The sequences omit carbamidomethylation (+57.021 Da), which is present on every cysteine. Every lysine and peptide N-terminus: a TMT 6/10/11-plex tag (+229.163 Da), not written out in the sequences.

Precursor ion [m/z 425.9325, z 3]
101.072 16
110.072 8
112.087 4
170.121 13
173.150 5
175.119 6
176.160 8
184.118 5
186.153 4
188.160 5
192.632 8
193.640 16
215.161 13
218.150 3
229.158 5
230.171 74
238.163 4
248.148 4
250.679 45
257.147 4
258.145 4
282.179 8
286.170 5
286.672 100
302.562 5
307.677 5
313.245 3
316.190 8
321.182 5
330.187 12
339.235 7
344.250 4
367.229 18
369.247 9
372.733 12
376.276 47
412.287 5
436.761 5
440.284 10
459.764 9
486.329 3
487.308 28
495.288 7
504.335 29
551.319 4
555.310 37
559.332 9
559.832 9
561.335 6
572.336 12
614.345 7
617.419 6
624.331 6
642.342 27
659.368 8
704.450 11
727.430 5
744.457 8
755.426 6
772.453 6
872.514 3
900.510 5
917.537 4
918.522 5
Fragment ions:
* 376.276 = y1
* 504.335 = y2
* 617.419 = y3
* 704.450 = y4
* 193.640 = b1^2
* 229.158 = b2^2
* 572.336 = b3
* 286.672 = b3^2
* 659.368 = b4
* 330.187 = b4^2
* 772.453 = b5
* 900.510 = b6
* 487.308 = y2-17
* 436.761 = y6-18^2
* 440.284 = b2-17
* 555.310 = b3-17
* 642.342 = b4-17
* 321.182 = b4-18^2
* 755.426 = b5-17
* 744.457 = a5
* 872.514 = a6
* 101.072 = imm. Q
* 112.087 = imm. R-17
* 230.171 = tag ion
Top candidate: RADSLQK
Match probability: 0.99
Mods: only the fixed ones
Chemical formula: C49[13C]8H100N14[15N]2O16
Monoisotopic mass: 1274.7712 Da
Precursor error: +3.5 ppm
Intensity explained: 61%
Bonds covered: 6 of 6
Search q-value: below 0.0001
Protein's organism: Mus musculus

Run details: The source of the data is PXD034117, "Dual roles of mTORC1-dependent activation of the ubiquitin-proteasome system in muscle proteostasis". The sample comes from Mus musculus. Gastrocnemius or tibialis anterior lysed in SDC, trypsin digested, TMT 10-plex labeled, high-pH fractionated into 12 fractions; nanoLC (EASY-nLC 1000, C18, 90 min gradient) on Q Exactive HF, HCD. Cleaved with trypsin. Mass spectrometer: Q Exactive HF.